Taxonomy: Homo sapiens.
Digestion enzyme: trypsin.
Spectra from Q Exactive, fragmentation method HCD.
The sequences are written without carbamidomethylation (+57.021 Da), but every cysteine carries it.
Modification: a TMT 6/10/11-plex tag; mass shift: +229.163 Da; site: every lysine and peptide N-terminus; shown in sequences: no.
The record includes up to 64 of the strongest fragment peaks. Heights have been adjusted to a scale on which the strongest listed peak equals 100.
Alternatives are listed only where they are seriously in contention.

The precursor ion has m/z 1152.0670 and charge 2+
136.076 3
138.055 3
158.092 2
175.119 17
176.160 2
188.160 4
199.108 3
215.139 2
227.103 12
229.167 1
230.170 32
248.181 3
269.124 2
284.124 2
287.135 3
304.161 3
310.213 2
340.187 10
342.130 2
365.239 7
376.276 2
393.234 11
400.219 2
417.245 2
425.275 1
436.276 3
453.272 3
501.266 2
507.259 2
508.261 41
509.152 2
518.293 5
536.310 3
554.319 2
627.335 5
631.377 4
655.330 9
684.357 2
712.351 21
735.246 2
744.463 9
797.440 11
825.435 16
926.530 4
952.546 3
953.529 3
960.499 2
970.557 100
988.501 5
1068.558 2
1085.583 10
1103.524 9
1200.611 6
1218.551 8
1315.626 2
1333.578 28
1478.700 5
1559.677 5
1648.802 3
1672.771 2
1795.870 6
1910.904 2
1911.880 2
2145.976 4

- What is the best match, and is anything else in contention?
  1) YDFGIYDDDPEIITLER	99%

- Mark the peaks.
  970.557 -> y8; 508.261 -> b2; 230.170 -> whole tag; 1333.578 -> b9; 712.351 -> b4; 175.119 -> y1; 825.435 -> b5; 227.103 -> internal PE; 797.440 -> a5; 393.234 -> b1; 1085.583 -> y9; 340.187 -> internal PEI; 744.463 -> y6; 1103.524 -> b7; 655.330 -> b3; 1218.551 -> b8; 365.239 -> a1; 1795.870 -> y15; 1200.611 -> y10; 1559.677 -> b11; 988.501 -> b6; 518.293 -> y4; 627.335 -> a3; 1478.700 -> y12; 631.377 -> y5; 952.546 -> y8-H2O; 453.272 -> internal PEII; 304.161 -> y2; 953.529 -> y8-NH3; 199.108 -> internal PE-CO; 1648.802 -> y14; 287.135 -> y2-NH3; 136.076 -> Y immonium; 215.139 -> internal IT; 509.152 -> internal YDDD; 158.092 -> y1-NH3; 417.245 -> y3; 554.319 -> internal PEIIT; 400.219 -> y3-NH3; 342.130 -> internal DPE; 1068.558 -> y9-NH3; 684.357 -> a4; 1910.904 -> y16; 501.266 -> y4-NH3; 960.499 -> a6; 1672.771 -> b12